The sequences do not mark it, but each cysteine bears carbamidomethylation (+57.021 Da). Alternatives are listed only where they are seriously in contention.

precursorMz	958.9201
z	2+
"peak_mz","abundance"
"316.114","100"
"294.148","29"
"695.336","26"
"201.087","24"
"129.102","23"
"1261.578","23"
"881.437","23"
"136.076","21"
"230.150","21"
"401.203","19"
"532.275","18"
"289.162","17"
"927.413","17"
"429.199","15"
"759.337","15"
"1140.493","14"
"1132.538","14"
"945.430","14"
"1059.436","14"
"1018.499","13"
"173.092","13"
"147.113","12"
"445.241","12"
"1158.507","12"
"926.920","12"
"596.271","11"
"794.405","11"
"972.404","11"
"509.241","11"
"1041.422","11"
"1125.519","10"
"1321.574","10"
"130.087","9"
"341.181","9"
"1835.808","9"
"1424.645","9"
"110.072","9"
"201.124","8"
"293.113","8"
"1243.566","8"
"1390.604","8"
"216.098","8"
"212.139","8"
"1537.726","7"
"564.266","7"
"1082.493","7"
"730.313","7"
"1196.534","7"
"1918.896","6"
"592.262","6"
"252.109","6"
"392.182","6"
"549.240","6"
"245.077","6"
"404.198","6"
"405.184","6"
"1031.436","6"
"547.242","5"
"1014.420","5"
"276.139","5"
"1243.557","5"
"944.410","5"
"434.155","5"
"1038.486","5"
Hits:
1) AEDLYENHSVYSSQM(ox)K (confidence 0.99)
Monoisotopic mass: 1915.8258 Da; Share of listed intensity explained: 83%; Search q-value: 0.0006; Measured neutral mass: 1915.826 Da
Peak identities:
m/z 147.11: y1
m/z 294.15: y2
m/z 509.24: y4
m/z 596.27: y5
m/z 759.34: y6
m/z 945.43: y8
m/z 1082.49: y9
m/z 1196.53: y10
m/z 201.09: b2
m/z 316.11: b3
m/z 429.20: b4
m/z 592.26: b5
m/z 972.40: b8
m/z 1059.44: b9
m/z 1158.51: b10
m/z 1321.57: b11
m/z 129.10: y1-H2O
m/z 130.09: y1-NH3
m/z 230.15: y2-CH4SO
m/z 276.14: y2-H2O
m/z 404.20: y3-H2O
m/z 405.18: y3-NH3
m/z 445.24: y4-CH4SO
m/z 532.28: y5-CH4SO
m/z 695.34: y6-CH4SO
m/z 794.41: y7-CH4SO
m/z 881.44: y8-CH4SO
m/z 1018.50: y9-CH4SO
m/z 1132.54: y10-CH4SO
m/z 1261.58: y11-CH4SO
m/z 1424.65: y12-CH4SO
m/z 1537.73: y13-CH4SO
m/z 1041.42: b9-H2O
m/z 1140.49: b10-H2O
m/z 1390.60: b12-H2O
m/z 173.09: a2
m/z 401.20: a4
m/z 564.27: a5
m/z 944.41: a8
m/z 926.92: precursor-CH4SO²⁺
m/z 216.10: internal SQ
m/z 245.08: internal ED
m/z 252.11: internal NH
m/z 293.11: internal YE
m/z 392.18: internal DLY
m/z 110.07: H immonium
m/z 136.08: Y immonium

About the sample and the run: Organisms in this study: Spodoptera frugiperda and Trichoplusia ni. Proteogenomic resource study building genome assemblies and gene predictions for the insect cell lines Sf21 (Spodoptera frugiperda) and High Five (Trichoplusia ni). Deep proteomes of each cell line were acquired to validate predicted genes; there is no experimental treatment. Conditions of this sample: strain: Sf21; material: cells; extract: tryptic peptides, high pH reversed-phase prefractionated; method: MaxQuant Andromeda peak list, HCD FTMS. The sample was digested using trypsin. Peaks come from MaxQuant's processed lists, in which most multiply charged fragments are given as 1+.